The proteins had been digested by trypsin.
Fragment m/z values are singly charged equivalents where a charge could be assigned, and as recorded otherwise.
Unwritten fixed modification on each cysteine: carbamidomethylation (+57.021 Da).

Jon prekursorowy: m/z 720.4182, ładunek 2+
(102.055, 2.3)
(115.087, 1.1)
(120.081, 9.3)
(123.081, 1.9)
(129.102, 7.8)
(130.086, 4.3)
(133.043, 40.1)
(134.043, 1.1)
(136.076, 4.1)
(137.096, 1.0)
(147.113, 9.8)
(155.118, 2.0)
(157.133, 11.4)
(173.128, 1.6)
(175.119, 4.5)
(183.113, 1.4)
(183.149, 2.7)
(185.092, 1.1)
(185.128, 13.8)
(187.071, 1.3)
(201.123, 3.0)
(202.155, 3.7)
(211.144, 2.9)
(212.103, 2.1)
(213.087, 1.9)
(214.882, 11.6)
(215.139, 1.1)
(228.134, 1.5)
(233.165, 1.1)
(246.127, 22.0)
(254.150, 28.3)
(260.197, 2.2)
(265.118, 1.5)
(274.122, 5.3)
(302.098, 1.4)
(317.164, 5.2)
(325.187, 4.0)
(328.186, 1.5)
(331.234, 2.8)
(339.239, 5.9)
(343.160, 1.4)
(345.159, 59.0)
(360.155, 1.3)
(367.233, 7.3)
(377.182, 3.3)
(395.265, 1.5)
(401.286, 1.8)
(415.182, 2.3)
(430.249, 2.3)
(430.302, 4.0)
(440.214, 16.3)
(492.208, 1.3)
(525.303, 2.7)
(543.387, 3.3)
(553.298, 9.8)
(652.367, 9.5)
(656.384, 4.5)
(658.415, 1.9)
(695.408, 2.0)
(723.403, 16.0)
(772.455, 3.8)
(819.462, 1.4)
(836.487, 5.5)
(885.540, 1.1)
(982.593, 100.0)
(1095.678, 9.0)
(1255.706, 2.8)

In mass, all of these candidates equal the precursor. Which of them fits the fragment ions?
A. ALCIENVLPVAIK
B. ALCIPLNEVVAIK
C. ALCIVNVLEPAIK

The answer is B. Matched b and y ions per candidate: 9 for A, 12 for B and 8 for C.

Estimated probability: 99%
Identified fragments: 147.11 y1 +K | 260.20 y2 +I | 331.23 y3 +A | 430.30 y4 +V | 658.42 y6 +EV | 772.46 y7 +N | 885.54 y8 +L | 982.59 y9 +P | 1095.68 y10 +I | 1255.71 y11 +C | 185.13 b2 +AL | 345.16 b3 +C | 129.10 y1-H2O | 130.09 y1-NH3 | 157.13 a2 | 317.16 a3 | 183.15 int IP-CO | 211.14 int IP | 228.13 int LN | 246.13 int LC-CO | 274.12 int LC | 325.19 int PLN | 328.19 int EVV | 343.16 int NEV | 553.30 int PLNEV | 652.37 int PLNEVV | 102.06 immonium E | 133.04 immonium C(cam)